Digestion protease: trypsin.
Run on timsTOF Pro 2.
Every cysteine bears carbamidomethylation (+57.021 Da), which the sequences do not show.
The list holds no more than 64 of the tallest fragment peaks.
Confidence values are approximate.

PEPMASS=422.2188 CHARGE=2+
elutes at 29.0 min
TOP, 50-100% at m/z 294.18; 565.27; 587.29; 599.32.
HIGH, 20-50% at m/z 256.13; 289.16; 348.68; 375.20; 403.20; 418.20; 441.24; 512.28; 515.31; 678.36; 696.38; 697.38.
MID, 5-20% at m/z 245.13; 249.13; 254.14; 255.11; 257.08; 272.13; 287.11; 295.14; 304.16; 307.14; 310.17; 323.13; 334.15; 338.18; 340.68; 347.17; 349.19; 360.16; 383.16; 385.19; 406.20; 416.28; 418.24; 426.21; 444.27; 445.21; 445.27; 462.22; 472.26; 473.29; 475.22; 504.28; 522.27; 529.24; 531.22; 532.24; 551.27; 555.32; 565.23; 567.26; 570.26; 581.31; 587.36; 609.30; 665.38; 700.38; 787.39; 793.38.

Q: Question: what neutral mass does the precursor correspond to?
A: Mass (neutral) 842.423 Da, computed as (m/z − 1.00728) × 2.

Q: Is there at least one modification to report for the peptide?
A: None to report.

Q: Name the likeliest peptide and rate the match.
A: FPSAFFK [0.99]

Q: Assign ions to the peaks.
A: y2 = 294.18, y3 = 441.24, y4 = 512.28, y5 = 599.32, y6 = 696.38, y6++ = 348.68, b2 = 245.13, b4 = 403.20, y5-H2O = 581.31, y6-H2O = 678.36, b4-H2O = 385.19, b5-H2O = 532.24, a3 = 304.16, a4 = 375.20, internal PSA = 256.13

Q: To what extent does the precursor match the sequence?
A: The error is -11.4 ppm, given a calculated m/z of 422.2236.